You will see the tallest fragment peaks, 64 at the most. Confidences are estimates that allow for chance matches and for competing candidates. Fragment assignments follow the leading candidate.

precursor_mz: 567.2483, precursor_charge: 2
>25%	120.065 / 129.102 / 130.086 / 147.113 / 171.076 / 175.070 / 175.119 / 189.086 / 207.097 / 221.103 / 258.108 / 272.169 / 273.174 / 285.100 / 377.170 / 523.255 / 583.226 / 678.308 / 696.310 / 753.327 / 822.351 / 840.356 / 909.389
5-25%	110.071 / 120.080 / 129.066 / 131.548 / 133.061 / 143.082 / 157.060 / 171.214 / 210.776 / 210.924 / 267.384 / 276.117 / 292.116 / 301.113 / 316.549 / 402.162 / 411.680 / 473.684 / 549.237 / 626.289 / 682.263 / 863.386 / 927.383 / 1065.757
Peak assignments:
m/z 120.07: y1
m/z 207.10: y2
m/z 285.10: b2
m/z 583.23: b5
m/z 292.12: b5^2+
m/z 696.31: b6
m/z 753.33: b7
m/z 377.17: b7^2+
m/z 840.36: b8
m/z 927.38: b9
m/z 189.09: y2-H2O
m/z 276.12: y3-H2O
m/z 221.10: b2-CH4SO
m/z 678.31: b6-H2O
m/z 822.35: b8-H2O
m/z 411.68: b8-H2O^2+
m/z 909.39: b9-H2O
m/z 157.06: internal SS-H2O
m/z 175.07: internal SS
m/z 110.07: immonium H
Top hit: HM(+15.99)PNSLGSSST (99%)
Mods: oxidation on M2
Elemental formula: C44H72N14O19S
Calculated mass: 1132.4819 Da
Explained intensity: 49%
Order not fixed by the main ion series: H1-M2, P3-S5

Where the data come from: Sampled organism(s): Marchantia polymorpha. The protease here was trypsin. Data were collected with HCD fragmentation on Q Exactive Plus.